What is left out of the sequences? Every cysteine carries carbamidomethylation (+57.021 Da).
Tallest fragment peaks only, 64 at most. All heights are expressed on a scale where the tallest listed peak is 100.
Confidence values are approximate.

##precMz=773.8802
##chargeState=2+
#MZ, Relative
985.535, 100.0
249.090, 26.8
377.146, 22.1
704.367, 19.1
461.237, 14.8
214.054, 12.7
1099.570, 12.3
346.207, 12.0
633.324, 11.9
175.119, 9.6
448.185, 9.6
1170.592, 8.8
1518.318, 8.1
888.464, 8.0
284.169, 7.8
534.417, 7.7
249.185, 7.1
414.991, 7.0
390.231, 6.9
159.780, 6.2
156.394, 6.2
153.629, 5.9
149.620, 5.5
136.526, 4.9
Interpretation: TM(+15.99)QANPALAATN(+0.98)GAAK (0.99)
Molecular formula: C63H107N19O24S
Mass error: +0.1 ppm
Assignments: 346.207 y4; 461.237 y5; 633.324 y7; 704.367 y8; 888.464 y10; 985.535 y11; 1099.570 y12; 1170.592 y13; 249.090 b2; 377.146 b3; 448.185 b4

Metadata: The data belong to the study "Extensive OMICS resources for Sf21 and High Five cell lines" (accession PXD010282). Organisms in this study: Spodoptera frugiperda and Trichoplusia ni. Recorded for this sample: strain: High Five; material: cells; extract: tryptic peptides, high pH reversed-phase prefractionated; method: MaxQuant Andromeda peak list, HCD FTMS. The proteins underwent trypsin digestion. The peak lists were processed by MaxQuant, which moves fragments of known charge to their 1+ m/z.